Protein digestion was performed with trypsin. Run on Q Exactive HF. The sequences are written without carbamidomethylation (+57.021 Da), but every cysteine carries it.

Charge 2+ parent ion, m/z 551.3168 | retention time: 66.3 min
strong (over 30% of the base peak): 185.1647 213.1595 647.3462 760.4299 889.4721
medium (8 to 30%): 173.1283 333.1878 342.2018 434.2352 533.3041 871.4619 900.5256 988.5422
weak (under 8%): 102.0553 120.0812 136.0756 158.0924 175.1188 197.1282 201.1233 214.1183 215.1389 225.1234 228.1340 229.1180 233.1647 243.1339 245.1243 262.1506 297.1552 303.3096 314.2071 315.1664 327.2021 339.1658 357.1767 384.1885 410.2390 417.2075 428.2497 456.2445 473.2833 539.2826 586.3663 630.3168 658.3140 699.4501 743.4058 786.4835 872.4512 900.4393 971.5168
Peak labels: 175.1188 y1 +R | 262.1506 y2 +S | 333.1878 y3 +A | 434.2352 y4 +T | 533.3041 y5 +V | 647.3462 y6 +N | 760.4299 y7 +L | 889.4721 y8 +E | 988.5422 y9 +V | 213.1595 b2 +LV | 342.2018 b3 +E | 158.0924 y1-NH3 | 245.1243 y2-NH3 | 417.2075 y4-NH3 | 630.3168 y6-NH3 | 743.4058 y7-NH3 | 871.4619 y8-H2O | 872.4512 y8-NH3 | 971.5168 y9-NH3 | 185.1647 a2 | 314.2071 a3 | 173.1283 int. VT-CO | 201.1233 int. VT | 214.1183 int. NV | 215.1389 int. EL-CO | 225.1234 int. EL-H2O | 228.1340 int. LN | 229.1180 int. VE | 243.1339 int. EL | 297.1552 int. NVT-H2O | 315.1664 int. NVT | 327.2021 int. LNV | 339.1658 int. ELN-H2O | 357.1767 int. ELN | 428.2497 int. LNVT | 456.2445 int. VELN | 102.0553 immonium E
Suggested sequence: LVELNVTASR
ID confidence: confident
Mods: none; Theoretical neutral mass: 1100.6190 Da; Precursor error: +0.1 ppm; Explained intensity: 91%; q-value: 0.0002; Order not shown by the fragments: none